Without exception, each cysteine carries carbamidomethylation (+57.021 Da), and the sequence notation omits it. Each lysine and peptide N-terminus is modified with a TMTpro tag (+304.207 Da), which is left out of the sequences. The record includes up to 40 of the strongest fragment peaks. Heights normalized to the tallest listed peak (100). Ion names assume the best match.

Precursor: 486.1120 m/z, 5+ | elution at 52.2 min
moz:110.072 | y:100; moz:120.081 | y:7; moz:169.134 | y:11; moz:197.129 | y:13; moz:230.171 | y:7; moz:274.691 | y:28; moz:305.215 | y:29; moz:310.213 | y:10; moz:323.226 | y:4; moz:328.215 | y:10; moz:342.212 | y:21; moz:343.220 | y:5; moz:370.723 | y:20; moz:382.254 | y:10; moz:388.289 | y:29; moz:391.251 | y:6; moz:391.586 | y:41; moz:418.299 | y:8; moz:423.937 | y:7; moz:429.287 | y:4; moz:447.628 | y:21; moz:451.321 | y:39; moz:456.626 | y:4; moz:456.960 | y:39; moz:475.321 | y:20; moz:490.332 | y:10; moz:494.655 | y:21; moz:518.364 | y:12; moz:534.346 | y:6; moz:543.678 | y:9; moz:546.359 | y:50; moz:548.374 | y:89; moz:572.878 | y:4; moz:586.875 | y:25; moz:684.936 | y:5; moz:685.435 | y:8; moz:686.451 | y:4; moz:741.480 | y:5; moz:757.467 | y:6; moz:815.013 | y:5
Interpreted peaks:
y1 +K: 451.321
y2 +P: 548.374
y2++: 274.691
y3 +H: 685.435
y3++: 343.220
b1 +I: 418.299
b2 +G: 475.321
b3 +A: 546.359
b4++ +H: 342.212
b5++ +G: 370.723
b6++ +K: 586.875
b6+++: 391.586
b7+++ +P: 423.937
b8++ +V: 684.936
b8+++: 456.960
b9++ +I: 741.480
b9+++: 494.655
b10++ +F: 815.013
b10+++: 543.678
y4-NH3++: 391.251
a3: 518.364
PV-CO internal: 169.134
PV internal: 197.129
PVI internal: 310.213
GK internal: 490.332
GKPV internal: 686.451
imm. H: 110.072
imm. F: 120.081
whole tag: 305.215
Rank 1: IGAHGKPVIFLHPK
Chance of being right: 0.99
Modifications: only the fixed ones
Chemical formula: C97[13C]21H191N23[15N]6O24
Precursor mass error: +3.8 ppm
Intensity explained: 86%

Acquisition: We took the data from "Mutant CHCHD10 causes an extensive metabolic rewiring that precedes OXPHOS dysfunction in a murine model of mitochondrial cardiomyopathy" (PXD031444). The sample originates from Mus musculus. Sample conditions: material: heart. Proteins were digested with trypsin. Mass spectrometer: Orbitrap Fusion Lumos. Fragmentation method: HCD.